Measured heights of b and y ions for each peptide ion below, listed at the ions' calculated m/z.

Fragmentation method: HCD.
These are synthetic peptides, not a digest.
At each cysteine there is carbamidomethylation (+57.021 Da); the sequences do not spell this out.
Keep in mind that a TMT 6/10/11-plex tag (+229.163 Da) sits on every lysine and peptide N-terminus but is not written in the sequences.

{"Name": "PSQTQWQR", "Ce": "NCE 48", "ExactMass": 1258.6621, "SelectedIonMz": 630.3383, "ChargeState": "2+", "masses": [175.1190, 542.3136, 643.3613, 771.4199, 414.2550, 489.2568, 303.1775, 617.3154, 718.3631, 933.4537], "heights": [100, 49, 36, 36, 29, 15, 14, 8, 8, 8], "ion": ["y1", "b3", "b4", "b5", "b2", "y3", "y2", "y4", "y5", "y7"]}

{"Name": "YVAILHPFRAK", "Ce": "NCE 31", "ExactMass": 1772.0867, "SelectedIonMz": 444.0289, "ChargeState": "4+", "masses": [424.2712, 492.8007, 563.3391, 676.4232, 549.3427, 789.5072, 492.3019, 328.8695, 393.2336, 605.8847, 641.4033, 447.3128, 847.5352, 366.5642, 375.7448, 463.7867, 690.9375, 283.1832], "heights": [100, 43, 40, 33, 28, 21, 15, 9, 7, 7, 4, 3, 3, 2, 2, 2, 2, 1], "ion": ["y5²⁺", "y6²⁺", "b3", "b4", "y7²⁺", "b5", "b2", "y6³⁺", "b1", "y8²⁺", "y9²⁺", "y2", "y5", "y7³⁺", "y4²⁺", "b6²⁺", "y10²⁺", "y5³⁺"]}

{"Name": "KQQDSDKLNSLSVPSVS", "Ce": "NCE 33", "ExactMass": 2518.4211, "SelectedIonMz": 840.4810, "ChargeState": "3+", "masses": [389.2031, 1016.5858, 1066.1200, 973.0697, 479.7897, 205.1183, 916.5277, 580.8192, 873.0117, 958.5722, 292.1503, 1160.6312, 587.4281, 759.4482, 815.9902, 488.2715, 1158.1624, 358.2470, 422.2763], "heights": [100, 98, 59, 32, 28, 19, 19, 17, 15, 15, 9, 9, 8, 8, 8, 6, 6, 4, 4], "ion": ["y4", "b12²⁺", "b13²⁺", "b11²⁺", "b4²⁺", "y2", "b10²⁺", "b6²⁺", "b9²⁺", "b4", "y3", "b6", "b1", "b7²⁺", "b8²⁺", "y5", "b15²⁺", "b2²⁺", "b3²⁺"]}

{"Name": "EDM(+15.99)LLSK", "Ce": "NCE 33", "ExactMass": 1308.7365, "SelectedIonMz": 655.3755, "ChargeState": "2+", "masses": [474.2397, 463.3078, 576.3918, 359.2128, 376.2757, 689.4759, 836.5113, 621.2751, 847.4433, 734.3592, 951.5382, 934.4753], "heights": [100, 47, 36, 35, 33, 21, 17, 10, 10, 9, 7, 5], "ion": ["b2", "y2", "y3", "b1", "y1", "y4", "y5", "b3", "b5", "b4", "y6", "b6"]}

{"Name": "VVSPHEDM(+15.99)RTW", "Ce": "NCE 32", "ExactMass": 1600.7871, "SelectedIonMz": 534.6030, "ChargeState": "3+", "masses": [515.3391, 853.3509, 375.2290, 497.2638, 439.7503, 724.3083, 609.2814, 428.3070, 990.4098, 329.2386, 544.2349, 612.3918, 205.0972, 495.7085, 699.3559, 749.4507, 306.1448, 462.2459], "heights": [100, 38, 31, 21, 19, 18, 16, 15, 9, 7, 7, 7, 5, 3, 3, 3, 2, 2], "ion": ["b3", "y6", "b5²⁺", "b7²⁺", "b6²⁺", "y5", "y4", "b2", "y7", "b1", "y8²⁺", "b4", "y1", "y7²⁺", "b10²⁺", "b5", "y2", "y3"]}

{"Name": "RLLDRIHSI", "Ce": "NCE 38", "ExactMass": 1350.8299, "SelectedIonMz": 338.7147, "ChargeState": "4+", "masses": [110.0706, 364.2368, 295.1940, 132.1019, 193.6393, 442.2874, 498.8294, 332.8887, 727.4664, 219.1339, 378.5750, 306.7234, 250.1813, 386.2713, 407.5857, 612.4395], "heights": [100, 47, 36, 17, 12, 10, 8, 7, 7, 6, 5, 3, 2, 2, 2, 1], "ion": ["imm. H", "b4²⁺", "b5³⁺", "y1", "b1²⁺", "b5²⁺", "b6²⁺", "b6³⁺", "b4", "y2", "b7³⁺", "b3²⁺", "b2²⁺", "b1", "b8³⁺", "b3"]}

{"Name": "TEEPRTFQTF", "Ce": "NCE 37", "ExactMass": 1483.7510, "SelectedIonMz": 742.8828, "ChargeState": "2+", "masses": [896.4625, 589.3031, 460.2605, 331.2179, 166.0863, 1025.5051, 421.7321, 609.8195, 1154.5476, 267.1339, 660.3433, 686.3558, 472.2560, 545.7902, 1090.5730, 395.1925, 643.3086, 799.4097], "heights": [100, 98, 40, 17, 14, 12, 11, 11, 11, 10, 10, 6, 3, 2, 2, 1, 1, 1], "ion": ["y7", "b3", "b2", "b1", "y1", "y8", "b5²⁺", "b8²⁺", "y9", "y2", "b9²⁺", "b4", "b6²⁺", "b7²⁺", "b7", "y3", "y5", "y6"]}

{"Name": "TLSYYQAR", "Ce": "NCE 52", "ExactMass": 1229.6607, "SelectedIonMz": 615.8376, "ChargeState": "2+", "masses": [175.1190, 531.3340, 331.2179, 444.3019, 694.3973, 246.1561, 374.2146, 537.2780, 787.3734, 700.3413, 900.4574], "heights": [100, 98, 64, 50, 20, 18, 7, 5, 5, 3, 2], "ion": ["y1", "b3", "b1", "b2", "b4", "y2", "y3", "y4", "y6", "y5", "y7"]}

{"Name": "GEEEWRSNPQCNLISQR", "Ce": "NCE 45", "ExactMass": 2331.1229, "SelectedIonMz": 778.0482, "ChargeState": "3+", "masses": [175.1190, 674.3195, 545.2769, 609.2911, 416.2343, 1115.5626, 390.2096, 858.8835, 890.4512, 721.8467, 860.3987, 287.1917, 503.2936, 730.4206, 1018.5098, 1316.6376, 616.3777, 303.1775, 829.9127, 801.8621, 508.7536, 1229.6056, 1016.4999], "heights": [100, 73, 51, 40, 35, 35, 28, 27, 20, 19, 19, 18, 17, 15, 14, 14, 13, 11, 10, 9, 8, 7, 5], "ion": ["y1", "b4", "b3", "b8²⁺", "b2", "y9", "y3", "b12²⁺", "y7", "b10²⁺", "b5", "b1", "y4", "y6", "y8", "y11", "y5", "y2", "y13²⁺", "b11²⁺", "b6²⁺", "y10", "b6"]}

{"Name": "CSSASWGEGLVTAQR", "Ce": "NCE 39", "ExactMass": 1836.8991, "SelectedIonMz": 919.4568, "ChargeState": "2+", "masses": [175.1190, 722.3340, 390.2009, 635.3020, 1151.4989, 564.2649, 744.4363, 477.2329, 965.4348, 930.5003, 1094.4774, 908.4134, 374.2146, 475.2623, 1203.6117, 303.1775, 574.3307, 1264.5830, 1116.5796, 1448.7129, 1663.7947, 1274.6488, 1361.6808], "heights": [100, 79, 63, 59, 52, 51, 45, 39, 26, 25, 23, 21, 18, 17, 14, 13, 13, 13, 12, 10, 10, 8, 7], "ion": ["y1", "b5", "b1", "b4", "b9", "b3", "y7", "b2", "b7", "y9", "b8", "b6", "y3", "y4", "y11", "y2", "y5", "b10", "y10", "y14", "b14", "y12", "y13"]}

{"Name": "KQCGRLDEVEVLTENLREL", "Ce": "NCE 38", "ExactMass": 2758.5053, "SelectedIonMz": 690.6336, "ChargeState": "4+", "masses": [558.6397, 837.4559, 874.4629, 439.5885, 773.4152, 591.6625, 644.3726, 482.6027, 658.8791, 886.9901, 987.5469, 723.4004, 515.6255, 772.9346, 629.3572, 1086.6154, 132.1019, 417.2456, 530.3297, 294.2177, 587.4281, 363.5515, 943.5321, 1215.6580, 1443.7689, 358.2470, 657.8668], "heights": [100, 86, 63, 59, 37, 32, 29, 26, 23, 23, 23, 18, 13, 13, 11, 9, 7, 7, 7, 6, 5, 4, 4, 4, 3, 2, 2], "ion": ["b10³⁺", "b10²⁺", "y7", "b7³⁺", "y6", "b11³⁺", "y5", "b8³⁺", "b7²⁺", "b11²⁺", "y8", "b8²⁺", "b9³⁺", "b9²⁺", "b12³⁺", "y9", "y1", "y3", "y4", "b1²⁺", "b1", "b5³⁺", "b12²⁺", "y10", "y12", "b2²⁺", "y11²⁺"]}

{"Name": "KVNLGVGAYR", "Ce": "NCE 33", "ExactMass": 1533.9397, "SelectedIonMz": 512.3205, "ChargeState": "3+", "masses": [599.3896, 563.8711, 175.1190, 400.7733, 680.9213, 485.8261, 622.3307, 457.3154, 535.3604, 343.7519, 294.2177, 466.2408, 735.4148, 849.4577, 948.5261, 565.3093], "heights": [100, 68, 48, 47, 44, 41, 33, 25, 25, 20, 17, 15, 15, 11, 10, 9], "ion": ["b8²⁺", "b7²⁺", "y1", "b3²⁺", "b9²⁺", "b5²⁺", "y6", "b4²⁺", "b6²⁺", "b2²⁺", "b1²⁺", "y4", "y7", "y8", "y9", "y5"]}

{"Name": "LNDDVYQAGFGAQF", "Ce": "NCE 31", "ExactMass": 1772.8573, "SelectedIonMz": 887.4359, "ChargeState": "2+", "masses": [786.4195, 1077.5414, 949.4828, 1205.6000, 1148.5785, 687.3511, 294.1448, 1352.6685, 1409.6898, 166.0863, 343.2543, 572.3242, 1480.7269, 626.2933], "heights": [100, 73, 67, 53, 47, 40, 33, 27, 20, 13, 13, 13, 13, 7], "ion": ["b5", "b7", "b6", "b9", "b8", "b4", "y2", "b10", "b11", "y1", "b1", "b3", "b12", "y6"]}